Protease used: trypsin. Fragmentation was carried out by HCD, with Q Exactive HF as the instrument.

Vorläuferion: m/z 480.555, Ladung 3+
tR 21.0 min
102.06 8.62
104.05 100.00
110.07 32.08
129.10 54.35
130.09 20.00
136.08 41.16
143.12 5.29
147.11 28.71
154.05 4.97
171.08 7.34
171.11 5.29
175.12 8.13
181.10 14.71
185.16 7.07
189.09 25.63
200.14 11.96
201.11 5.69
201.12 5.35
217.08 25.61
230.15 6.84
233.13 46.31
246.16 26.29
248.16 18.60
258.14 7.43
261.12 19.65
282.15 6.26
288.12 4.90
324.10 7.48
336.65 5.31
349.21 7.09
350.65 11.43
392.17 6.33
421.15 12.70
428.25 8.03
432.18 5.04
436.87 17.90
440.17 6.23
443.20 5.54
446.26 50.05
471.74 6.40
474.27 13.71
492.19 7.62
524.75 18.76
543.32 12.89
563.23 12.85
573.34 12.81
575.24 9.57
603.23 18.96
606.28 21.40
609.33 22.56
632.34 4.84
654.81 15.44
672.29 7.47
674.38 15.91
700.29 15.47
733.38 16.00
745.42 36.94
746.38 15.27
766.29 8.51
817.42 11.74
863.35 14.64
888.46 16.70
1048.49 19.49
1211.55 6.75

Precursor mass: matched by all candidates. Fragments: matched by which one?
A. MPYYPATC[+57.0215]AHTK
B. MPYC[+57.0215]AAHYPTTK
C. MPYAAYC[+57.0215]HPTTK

B, namely MPYC[+57.0215]AAHYPTTK. For the b and y ions, the match counts are 8 for A, 14 for B and 10 for C.

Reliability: high, 99%
Fragment ions:
  104.05 M immonium
  110.07 H immonium
  129.10 y1-H2O
  130.09 y1-NH3
  136.08 Y immonium
  147.11 y1
  201.11 a2
  230.15 y2-H2O
  233.13 internal-PY-CO
  248.16 y2
  261.12 internal-PY
  324.10 internal-YC[+57.0215]
  349.21 y3
  392.17 b3
  421.15 internal-PYC[+57.0215]
  428.25 y4-H2O
  436.87 y11^3
  440.17 internal-C[+57.0215]AAH
  443.20 internal-AAHY
  446.26 y4
  492.19 internal-PYC[+57.0215]A
  524.75 y9^2
  563.23 internal-PYC[+57.0215]AA
  606.28 y10^2
  609.33 y5
  654.81 y11^2
  700.29 internal-PYC[+57.0215]AAH
  746.38 y6
  817.42 y7
  888.46 y8
  1048.49 y9
  1211.55 y10